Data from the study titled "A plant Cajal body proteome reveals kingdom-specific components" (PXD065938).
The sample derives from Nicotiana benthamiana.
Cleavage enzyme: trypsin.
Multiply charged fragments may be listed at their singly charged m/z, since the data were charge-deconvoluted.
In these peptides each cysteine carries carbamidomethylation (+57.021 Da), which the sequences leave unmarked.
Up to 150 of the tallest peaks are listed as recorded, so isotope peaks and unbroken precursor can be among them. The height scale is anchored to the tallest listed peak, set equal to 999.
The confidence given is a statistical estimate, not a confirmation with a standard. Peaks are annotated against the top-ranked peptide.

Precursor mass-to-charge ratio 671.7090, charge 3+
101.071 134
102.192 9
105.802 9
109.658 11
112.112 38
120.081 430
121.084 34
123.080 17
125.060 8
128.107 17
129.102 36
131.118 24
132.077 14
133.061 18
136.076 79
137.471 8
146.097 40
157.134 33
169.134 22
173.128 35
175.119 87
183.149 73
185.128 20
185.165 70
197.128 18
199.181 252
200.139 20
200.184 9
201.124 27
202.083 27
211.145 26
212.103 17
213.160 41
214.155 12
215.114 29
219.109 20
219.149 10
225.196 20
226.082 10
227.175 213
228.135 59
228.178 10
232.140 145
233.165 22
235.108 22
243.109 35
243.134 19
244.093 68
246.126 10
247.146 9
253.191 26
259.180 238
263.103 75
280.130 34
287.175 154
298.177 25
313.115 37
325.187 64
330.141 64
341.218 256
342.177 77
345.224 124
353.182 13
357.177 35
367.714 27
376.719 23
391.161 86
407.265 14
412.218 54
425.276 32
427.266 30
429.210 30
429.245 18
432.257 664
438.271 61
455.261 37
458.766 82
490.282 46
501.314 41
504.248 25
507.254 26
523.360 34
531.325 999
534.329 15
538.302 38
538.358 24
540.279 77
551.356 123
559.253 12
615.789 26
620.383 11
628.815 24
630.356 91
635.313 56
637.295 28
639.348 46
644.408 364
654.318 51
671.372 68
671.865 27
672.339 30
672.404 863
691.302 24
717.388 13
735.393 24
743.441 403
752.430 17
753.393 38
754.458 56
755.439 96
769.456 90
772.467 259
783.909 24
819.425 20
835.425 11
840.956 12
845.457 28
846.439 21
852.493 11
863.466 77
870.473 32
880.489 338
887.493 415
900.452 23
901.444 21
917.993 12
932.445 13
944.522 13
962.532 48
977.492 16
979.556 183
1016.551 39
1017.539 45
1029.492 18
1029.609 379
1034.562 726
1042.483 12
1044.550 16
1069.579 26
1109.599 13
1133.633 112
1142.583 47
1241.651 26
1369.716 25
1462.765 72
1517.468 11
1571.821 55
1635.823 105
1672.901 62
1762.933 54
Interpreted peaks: 175.119 -> y1; 232.140 -> y2; 345.224 -> y3; 432.257 -> y4; 531.325 -> y5; 644.408 -> y6; 772.467 -> y7; 887.493 -> y8; 1034.562 -> y9; 1133.633 -> y10; 1462.765 -> y13; 1672.901 -> y15; 227.175 -> b2; 341.218 -> b3; 438.271 -> b4; 551.356 -> b5; 752.430 -> b7; 880.489 -> b8; 979.556 -> b9; 1241.651 -> b11; 1369.716 -> b12; 215.114 -> y2-NH3; 754.458 -> y7-H2O; 755.439 -> y7-NH3; 870.473 -> y8-NH3; 1016.551 -> y9-H2O; 1017.539 -> y9-NH3; 534.329 -> b5-NH3; 620.383 -> b6-H2O; 863.466 -> b8-NH3; 962.532 -> b9-NH3; 1109.599 -> b10-NH3; 199.181 -> a2; 523.360 -> a5; 852.493 -> a8; 173.128 -> int. IS-CO; 183.149 -> int. PI-CO; 185.165 -> int. LV-CO; 200.139 -> int. LN-CO; 201.124 -> int. IS; 202.083 -> int. SN; 211.145 -> int. PI; 212.103 -> int. NP; 213.160 -> int. LV; 219.149 -> int. VF-CO; 228.135 -> int. LN; 235.108 -> int. FD-CO; 243.109 -> int. NQ; 244.093 -> int. DQ; 247.146 -> int. VF; 263.103 -> int. FD; 298.177 -> int. PIS; 325.187 -> int. LNP; 330.141 -> int. SNQ; 342.177 -> int. NQV; 357.177 -> int. DQL; 391.161 -> int. FDQ; 412.218 -> int. NPIS; 429.210 -> int. SNQV; 504.248 -> int. FDQL; 540.279 -> int. PISNQ; 639.348 -> int. PISNQV; 101.071 -> imm Q; 120.081 -> imm F; 121.084 -> imm F isotope; 200.184 -> a2 isotope; 228.178 -> b2 isotope
Best candidate: LLNPISNQVFDQLVSIGR (prob. 0.99)
Modified residues: none; Formula: C90H149N25O27; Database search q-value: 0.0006; Observed mass: 2012.105 Da; Stretches of unproven order: S6-N7